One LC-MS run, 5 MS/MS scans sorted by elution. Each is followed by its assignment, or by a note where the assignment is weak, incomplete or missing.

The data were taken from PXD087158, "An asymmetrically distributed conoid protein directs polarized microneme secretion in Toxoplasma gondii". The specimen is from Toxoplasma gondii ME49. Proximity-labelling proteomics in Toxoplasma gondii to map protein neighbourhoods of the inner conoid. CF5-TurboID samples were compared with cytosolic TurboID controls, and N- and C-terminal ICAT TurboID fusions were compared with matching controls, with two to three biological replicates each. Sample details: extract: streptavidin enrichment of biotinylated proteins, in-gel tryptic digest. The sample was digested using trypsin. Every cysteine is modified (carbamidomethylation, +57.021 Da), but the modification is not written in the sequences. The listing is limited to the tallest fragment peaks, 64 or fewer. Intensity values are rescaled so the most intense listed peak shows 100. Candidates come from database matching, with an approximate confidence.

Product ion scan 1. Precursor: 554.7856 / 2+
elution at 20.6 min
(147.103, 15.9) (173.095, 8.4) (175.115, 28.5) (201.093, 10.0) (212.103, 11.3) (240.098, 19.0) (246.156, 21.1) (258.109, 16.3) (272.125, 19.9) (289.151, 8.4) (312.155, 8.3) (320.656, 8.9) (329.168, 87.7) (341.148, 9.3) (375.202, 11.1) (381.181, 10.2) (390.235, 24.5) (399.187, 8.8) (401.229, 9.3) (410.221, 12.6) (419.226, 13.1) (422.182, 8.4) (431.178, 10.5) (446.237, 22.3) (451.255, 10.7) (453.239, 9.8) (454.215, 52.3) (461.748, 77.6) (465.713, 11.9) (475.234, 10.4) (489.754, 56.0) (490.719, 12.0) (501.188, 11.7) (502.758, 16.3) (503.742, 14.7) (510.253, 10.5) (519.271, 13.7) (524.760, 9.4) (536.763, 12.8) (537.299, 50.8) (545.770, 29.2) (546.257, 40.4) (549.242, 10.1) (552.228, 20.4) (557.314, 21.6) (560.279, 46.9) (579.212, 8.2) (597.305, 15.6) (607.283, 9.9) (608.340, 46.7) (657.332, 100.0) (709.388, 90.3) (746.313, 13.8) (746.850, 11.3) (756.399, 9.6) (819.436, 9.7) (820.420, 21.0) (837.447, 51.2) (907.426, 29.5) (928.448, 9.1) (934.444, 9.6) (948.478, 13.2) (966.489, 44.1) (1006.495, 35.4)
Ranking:
1) AAEQTAFSGVK [near certain]
Modifications: none | Calculated mass: 1107.5560 Da | Mass error: +0.5 ppm | Share of listed intensity explained: 28% | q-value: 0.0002 | Protein match: Bradyzoite-formation deficient protein 1 (BFD1, S8GIB3) | Organism: Toxoplasma gondii | Neutral mass: 1107.557 Da
What each peak is:
(147.103, 15.9)(unknown) (173.095, 8.4)(unknown) (175.115, 28.5)(unknown) (201.093, 10.0)(unknown) (212.103, 11.3)(unknown) (240.098, 19.0)(unknown) (246.156, 21.1)(unknown) (258.109, 16.3)(unknown) (272.125, 19.9)(b3) (289.151, 8.4)(unknown) (312.155, 8.3)(unknown) (320.656, 8.9)(unknown) (329.168, 87.7)(unknown) (341.148, 9.3)(unknown) (375.202, 11.1)(unknown) (381.181, 10.2)(unknown) (390.235, 24.5)(y4) (399.187, 8.8)(unknown) (401.229, 9.3)(unknown) (410.221, 12.6)(y8-H2O++) (419.226, 13.1)(y8++) (422.182, 8.4)(unknown) (431.178, 10.5)(unknown) (446.237, 22.3)(unknown) (451.255, 10.7)(unknown) (453.239, 9.8)(unknown) (454.215, 52.3)(unknown) (461.748, 77.6)(unknown) (465.713, 11.9)(unknown) (475.234, 10.4)(y9-NH3++) (489.754, 56.0)(unknown) (490.719, 12.0)(unknown) (501.188, 11.7)(unknown) (502.758, 16.3)(unknown) (503.742, 14.7)(unknown) (510.253, 10.5)(unknown) (519.271, 13.7)(y10++) (524.760, 9.4)(unknown) (536.763, 12.8)(unknown) (537.299, 50.8)(y5) (545.770, 29.2)(unknown) (546.257, 40.4)(unknown) (549.242, 10.1)(unknown) (552.228, 20.4)(unknown) (557.314, 21.6)(unknown) (560.279, 46.9)(unknown) (579.212, 8.2)(unknown) (597.305, 15.6)(unknown) (607.283, 9.9)(unknown) (608.340, 46.7)(y6) (657.332, 100.0)(unknown) (709.388, 90.3)(y7) (746.313, 13.8)(unknown) (746.850, 11.3)(unknown) (756.399, 9.6)(unknown) (819.436, 9.7)(y8-H2O) (820.420, 21.0)(y8-NH3) (837.447, 51.2)(y8) (907.426, 29.5)(unknown) (928.448, 9.1)(unknown) (934.444, 9.6)(unknown) (948.478, 13.2)(y9-H2O) (966.489, 44.1)(y9) (1006.495, 35.4)(unknown)

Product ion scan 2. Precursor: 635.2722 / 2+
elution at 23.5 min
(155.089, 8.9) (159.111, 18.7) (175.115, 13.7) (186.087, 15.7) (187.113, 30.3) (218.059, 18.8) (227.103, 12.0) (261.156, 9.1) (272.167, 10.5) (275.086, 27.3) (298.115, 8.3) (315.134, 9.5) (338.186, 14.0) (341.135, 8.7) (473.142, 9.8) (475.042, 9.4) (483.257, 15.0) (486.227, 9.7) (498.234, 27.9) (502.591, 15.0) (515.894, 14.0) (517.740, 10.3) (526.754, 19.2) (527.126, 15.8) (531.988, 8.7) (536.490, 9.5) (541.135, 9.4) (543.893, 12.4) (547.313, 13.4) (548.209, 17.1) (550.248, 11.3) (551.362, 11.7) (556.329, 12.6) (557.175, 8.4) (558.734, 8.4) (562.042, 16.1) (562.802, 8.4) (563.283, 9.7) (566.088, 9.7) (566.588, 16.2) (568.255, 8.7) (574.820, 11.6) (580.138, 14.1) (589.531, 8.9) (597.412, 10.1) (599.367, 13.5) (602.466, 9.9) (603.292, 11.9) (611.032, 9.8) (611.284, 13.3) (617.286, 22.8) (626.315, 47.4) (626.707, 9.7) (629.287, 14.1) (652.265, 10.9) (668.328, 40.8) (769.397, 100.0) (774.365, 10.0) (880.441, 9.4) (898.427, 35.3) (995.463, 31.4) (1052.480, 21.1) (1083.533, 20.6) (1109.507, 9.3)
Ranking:
1) CGGPETGCLYR [near certain]
Modifications: only the fixed ones | Calculated mass: 1268.5278 Da | Mass error: +1.6 ppm | Share of listed intensity explained: 21% | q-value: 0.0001 | Protein match: AP2 domain transcription factor AP2IV-5 (AP2IV5, A0A125YK17) | Organism: Toxoplasma gondii | Neutral mass: 1268.530 Da
What each peak is:
(155.089, 8.9)(unknown) (159.111, 18.7)(unknown) (175.115, 13.7)(unknown) (186.087, 15.7)(unknown) (187.113, 30.3)(unknown) (218.059, 18.8)(b2) (227.103, 12.0)(unknown) (261.156, 9.1)(unknown) (272.167, 10.5)(unknown) (275.086, 27.3)(b3) (298.115, 8.3)(unknown) (315.134, 9.5)(unknown) (338.186, 14.0)(y2) (341.135, 8.7)(unknown) (473.142, 9.8)(unknown) (475.042, 9.4)(unknown) (483.257, 15.0)(unknown) (486.227, 9.7)(unknown) (498.234, 27.9)(y8++) (502.591, 15.0)(unknown) (515.894, 14.0)(unknown) (517.740, 10.3)(y9-H2O++) (526.754, 19.2)(y9++) (527.126, 15.8)(unknown) (531.988, 8.7)(unknown) (536.490, 9.5)(unknown) (541.135, 9.4)(unknown) (543.893, 12.4)(unknown) (547.313, 13.4)(unknown) (548.209, 17.1)(unknown) (550.248, 11.3)(unknown) (551.362, 11.7)(unknown) (556.329, 12.6)(unknown) (557.175, 8.4)(unknown) (558.734, 8.4)(unknown) (562.042, 16.1)(unknown) (562.802, 8.4)(unknown) (563.283, 9.7)(unknown) (566.088, 9.7)(unknown) (566.588, 16.2)(unknown) (568.255, 8.7)(unknown) (574.820, 11.6)(unknown) (580.138, 14.1)(unknown) (589.531, 8.9)(unknown) (597.412, 10.1)(unknown) (599.367, 13.5)(unknown) (602.466, 9.9)(unknown) (603.292, 11.9)(unknown) (611.032, 9.8)(unknown) (611.284, 13.3)(unknown) (617.286, 22.8)(unknown) (626.315, 47.4)(unknown) (626.707, 9.7)(unknown) (629.287, 14.1)(unknown) (652.265, 10.9)(unknown) (668.328, 40.8)(y5) (769.397, 100.0)(unknown) (774.365, 10.0)(unknown) (880.441, 9.4)(unknown) (898.427, 35.3)(unknown) (995.463, 31.4)(y8) (1052.480, 21.1)(y9) (1083.533, 20.6)(unknown) (1109.507, 9.3)(y10)

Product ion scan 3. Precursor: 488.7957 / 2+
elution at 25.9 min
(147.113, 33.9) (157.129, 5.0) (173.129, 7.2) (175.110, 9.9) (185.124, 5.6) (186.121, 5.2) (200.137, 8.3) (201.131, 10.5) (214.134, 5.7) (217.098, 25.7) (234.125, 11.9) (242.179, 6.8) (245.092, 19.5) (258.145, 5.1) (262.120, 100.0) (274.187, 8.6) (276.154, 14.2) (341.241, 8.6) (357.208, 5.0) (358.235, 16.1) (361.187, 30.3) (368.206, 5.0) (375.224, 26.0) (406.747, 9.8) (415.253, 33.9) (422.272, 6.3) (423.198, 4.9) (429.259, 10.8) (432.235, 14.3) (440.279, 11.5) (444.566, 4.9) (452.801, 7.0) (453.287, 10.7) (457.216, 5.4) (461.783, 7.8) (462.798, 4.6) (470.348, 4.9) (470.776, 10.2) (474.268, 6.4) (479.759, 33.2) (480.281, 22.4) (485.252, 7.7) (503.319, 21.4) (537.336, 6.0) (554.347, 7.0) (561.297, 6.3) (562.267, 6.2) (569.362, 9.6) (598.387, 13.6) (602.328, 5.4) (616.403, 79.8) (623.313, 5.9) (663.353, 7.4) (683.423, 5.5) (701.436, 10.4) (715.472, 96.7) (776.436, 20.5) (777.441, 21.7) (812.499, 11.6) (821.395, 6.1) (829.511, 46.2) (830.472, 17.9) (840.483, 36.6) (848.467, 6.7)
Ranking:
1) FNVLKVEK [near certain]
Modifications: none | Calculated mass: 975.5753 Da | Mass error: +1.6 ppm | Share of listed intensity explained: 61% | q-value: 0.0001 | Protein match: Small ribosomal subunit protein uS17 (RPS11, A0A125YQR6) | Organism: Toxoplasma gondii | Neutral mass: 975.577 Da
What each peak is:
(147.113, 33.9)(y1) (157.129, 5.0)(unknown) (173.129, 7.2)(unknown) (175.110, 9.9)(unknown) (185.124, 5.6)(unknown) (186.121, 5.2)(unknown) (200.137, 8.3)(unknown) (201.131, 10.5)(unknown) (214.134, 5.7)(unknown) (217.098, 25.7)(unknown) (234.125, 11.9)(a2) (242.179, 6.8)(unknown) (245.092, 19.5)(b2-NH3) (258.145, 5.1)(y2-H2O) (262.120, 100.0)(b2) (274.187, 8.6)(unknown) (276.154, 14.2)(y2) (341.241, 8.6)(unknown) (357.208, 5.0)(y3-H2O) (358.235, 16.1)(y6++) (361.187, 30.3)(b3) (368.206, 5.0)(unknown) (375.224, 26.0)(y3) (406.747, 9.8)(y7-NH3++) (415.253, 33.9)(y7++) (422.272, 6.3)(unknown) (423.198, 4.9)(unknown) (429.259, 10.8)(unknown) (432.235, 14.3)(unknown) (440.279, 11.5)(unknown) (444.566, 4.9)(unknown) (452.801, 7.0)(unknown) (453.287, 10.7)(unknown) (457.216, 5.4)(unknown) (461.783, 7.8)(unknown) (462.798, 4.6)(unknown) (470.348, 4.9)(unknown) (470.776, 10.2)(unknown) (474.268, 6.4)(b4) (479.759, 33.2)(unknown) (480.281, 22.4)(p-NH3++) (485.252, 7.7)(unknown) (503.319, 21.4)(y4) (537.336, 6.0)(unknown) (554.347, 7.0)(unknown) (561.297, 6.3)(unknown) (562.267, 6.2)(unknown) (569.362, 9.6)(unknown) (598.387, 13.6)(y5-H2O) (602.328, 5.4)(unknown) (616.403, 79.8)(y5) (623.313, 5.9)(unknown) (663.353, 7.4)(unknown) (683.423, 5.5)(b6-H2O) (701.436, 10.4)(b6) (715.472, 96.7)(y6) (776.436, 20.5)(unknown) (777.441, 21.7)(unknown) (812.499, 11.6)(y7-NH3) (821.395, 6.1)(unknown) (829.511, 46.2)(y7) (830.472, 17.9)(b7) (840.483, 36.6)(unknown) (848.467, 6.7)(unknown)

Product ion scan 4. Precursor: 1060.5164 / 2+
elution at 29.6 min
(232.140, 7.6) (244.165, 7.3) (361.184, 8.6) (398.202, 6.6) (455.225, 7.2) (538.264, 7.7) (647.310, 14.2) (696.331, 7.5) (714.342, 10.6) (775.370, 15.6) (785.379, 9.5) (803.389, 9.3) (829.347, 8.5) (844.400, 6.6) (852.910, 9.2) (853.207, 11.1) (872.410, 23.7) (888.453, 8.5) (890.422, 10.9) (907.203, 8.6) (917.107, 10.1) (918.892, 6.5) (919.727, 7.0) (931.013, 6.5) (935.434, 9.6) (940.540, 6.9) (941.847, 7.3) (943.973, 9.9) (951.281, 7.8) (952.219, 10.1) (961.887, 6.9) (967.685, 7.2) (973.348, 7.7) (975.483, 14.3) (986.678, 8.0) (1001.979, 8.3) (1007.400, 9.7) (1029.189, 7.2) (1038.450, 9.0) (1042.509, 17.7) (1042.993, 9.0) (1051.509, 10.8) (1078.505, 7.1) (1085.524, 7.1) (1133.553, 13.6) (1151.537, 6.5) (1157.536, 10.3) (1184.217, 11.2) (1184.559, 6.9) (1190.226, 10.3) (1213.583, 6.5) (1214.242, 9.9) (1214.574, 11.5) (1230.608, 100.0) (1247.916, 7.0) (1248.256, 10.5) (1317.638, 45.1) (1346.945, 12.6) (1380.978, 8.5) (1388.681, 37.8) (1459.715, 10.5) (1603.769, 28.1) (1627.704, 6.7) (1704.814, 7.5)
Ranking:
1) LGSASTGSAASPASSLQGTQEGR [near certain]
Modifications: none | Calculated mass: 2119.0142 Da | Mass error: +1.9 ppm | Share of listed intensity explained: 55% | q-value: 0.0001 | Protein match: AP2 domain transcription factor AP2X-9 (AP2X9, S8G4B4) | Organism: Toxoplasma gondii | Neutral mass: 2119.018 Da
What each peak is:
(232.140, 7.6)(y2) (244.165, 7.3)(unknown) (361.184, 8.6)(y3) (398.202, 6.6)(b5-H2O) (455.225, 7.2)(unknown) (538.264, 7.7)(unknown) (647.310, 14.2)(y6) (696.331, 7.5)(unknown) (714.342, 10.6)(b9-H2O) (775.370, 15.6)(y7) (785.379, 9.5)(b10-H2O) (803.389, 9.3)(b10) (829.347, 8.5)(unknown) (844.400, 6.6)(y18-NH3++) (852.910, 9.2)(y18++) (853.207, 11.1)(unknown) (872.410, 23.7)(b11-H2O) (888.453, 8.5)(y8) (890.422, 10.9)(b11) (907.203, 8.6)(unknown) (917.107, 10.1)(unknown) (918.892, 6.5)(unknown) (919.727, 7.0)(unknown) (931.013, 6.5)(unknown) (935.434, 9.6)(unknown) (940.540, 6.9)(unknown) (941.847, 7.3)(unknown) (943.973, 9.9)(unknown) (951.281, 7.8)(unknown) (952.219, 10.1)(unknown) (961.887, 6.9)(unknown) (967.685, 7.2)(unknown) (973.348, 7.7)(unknown) (975.483, 14.3)(y9) (986.678, 8.0)(unknown) (1001.979, 8.3)(unknown) (1007.400, 9.7)(unknown) (1029.189, 7.2)(unknown) (1038.450, 9.0)(unknown) (1042.509, 17.7)(unknown) (1042.993, 9.0)(unknown) (1051.509, 10.8)(p-H2O++) (1078.505, 7.1)(unknown) (1085.524, 7.1)(unknown) (1133.553, 13.6)(y11) (1151.537, 6.5)(unknown) (1157.536, 10.3)(unknown) (1184.217, 11.2)(unknown) (1184.559, 6.9)(unknown) (1190.226, 10.3)(unknown) (1213.583, 6.5)(y12-NH3) (1214.242, 9.9)(unknown) (1214.574, 11.5)(b15-H2O) (1230.608, 100.0)(y12) (1247.916, 7.0)(unknown) (1248.256, 10.5)(unknown) (1317.638, 45.1)(y13) (1346.945, 12.6)(unknown) (1380.978, 8.5)(unknown) (1388.681, 37.8)(y14) (1459.715, 10.5)(y15) (1603.769, 28.1)(y17) (1627.704, 6.7)(unknown) (1704.814, 7.5)(y18)

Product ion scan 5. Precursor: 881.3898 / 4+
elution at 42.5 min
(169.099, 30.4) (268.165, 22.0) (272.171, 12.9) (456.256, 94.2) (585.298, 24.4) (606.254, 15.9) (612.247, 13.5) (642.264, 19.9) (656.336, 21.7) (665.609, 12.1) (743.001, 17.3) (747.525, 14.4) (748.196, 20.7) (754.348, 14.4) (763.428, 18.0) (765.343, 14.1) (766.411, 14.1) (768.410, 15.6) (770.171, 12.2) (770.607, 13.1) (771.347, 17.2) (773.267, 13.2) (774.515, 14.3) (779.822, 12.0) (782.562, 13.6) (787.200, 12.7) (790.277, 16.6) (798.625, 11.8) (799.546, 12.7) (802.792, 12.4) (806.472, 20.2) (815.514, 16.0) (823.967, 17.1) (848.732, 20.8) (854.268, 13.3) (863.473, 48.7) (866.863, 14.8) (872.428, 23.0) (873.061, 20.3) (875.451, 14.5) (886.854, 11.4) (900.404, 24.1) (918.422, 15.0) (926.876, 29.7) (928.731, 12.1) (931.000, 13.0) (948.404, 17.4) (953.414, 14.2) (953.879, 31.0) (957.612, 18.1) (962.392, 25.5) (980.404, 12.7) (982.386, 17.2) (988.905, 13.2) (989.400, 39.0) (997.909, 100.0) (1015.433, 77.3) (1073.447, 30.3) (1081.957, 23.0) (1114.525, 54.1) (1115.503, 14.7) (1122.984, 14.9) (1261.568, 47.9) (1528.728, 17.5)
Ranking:
1) QGTGYM[Oxidation]VGHHTM[Oxidation]SSTMGGAAPAVFVDEDAEPSPR [long shot]
2) QGTGYM[Oxidation]VGHHTMSSTM[Oxidation]GGAAPAVFVDEDAEPSPR [long shot]
3) QGTGYMVGHHTM[Oxidation]SSTM[Oxidation]GGAAPAVFVDEDAEPSPR [long shot]
Protein match: Multi-pass transmembrane protein (TGME49_219270, A0A125YRY4) | Organism: Toxoplasma gondii | Neutral mass: 3521.530 Da
What each peak is (first sequence):
(169.099, 30.4)(int(AP)) (268.165, 22.0)(int(PAV)) (272.171, 12.9)(y2) (456.256, 94.2)(y4) (585.298, 24.4)(y5) (606.254, 15.9)(unknown) (612.247, 13.5)(unknown) (642.264, 19.9)(unknown) (656.336, 21.7)(y6) (665.609, 12.1)(b20+++) (743.001, 17.3)(unknown) (747.525, 14.4)(unknown) (748.196, 20.7)(unknown) (754.348, 14.4)(unknown) (763.428, 18.0)(unknown) (765.343, 14.1)(unknown) (766.411, 14.1)(unknown) (768.410, 15.6)(unknown) (770.171, 12.2)(unknown) (770.607, 13.1)(unknown) (771.347, 17.2)(unknown) (773.267, 13.2)(unknown) (774.515, 14.3)(unknown) (779.822, 12.0)(unknown) (782.562, 13.6)(unknown) (787.200, 12.7)(unknown) (790.277, 16.6)(unknown) (798.625, 11.8)(unknown) (799.546, 12.7)(unknown) (802.792, 12.4)(unknown) (806.472, 20.2)(unknown) (815.514, 16.0)(unknown) (823.967, 17.1)(unknown) (848.732, 20.8)(unknown) (854.268, 13.3)(unknown) (863.473, 48.7)(unknown) (866.863, 14.8)(unknown) (872.428, 23.0)(unknown) (873.061, 20.3)(unknown) (875.451, 14.5)(unknown) (886.854, 11.4)(unknown) (900.404, 24.1)(y8) (918.422, 15.0)(unknown) (926.876, 29.7)(b18++) (928.731, 12.1)(unknown) (931.000, 13.0)(unknown) (948.404, 17.4)(unknown) (953.414, 14.2)(unknown) (953.879, 31.0)(b19-NH3++) (957.612, 18.1)(unknown) (962.392, 25.5)(b19++) (980.404, 12.7)(unknown) (982.386, 17.2)(unknown) (988.905, 13.2)(b20-H2O++) (989.400, 39.0)(b20-NH3++) (997.909, 100.0)(b20++) (1015.433, 77.3)(y9) (1073.447, 30.3)(b22-NH3++) (1081.957, 23.0)(b22++) (1114.525, 54.1)(unknown) (1115.503, 14.7)(unknown) (1122.984, 14.9)(b23-NH3++) (1261.568, 47.9)(y11) (1528.728, 17.5)(y14)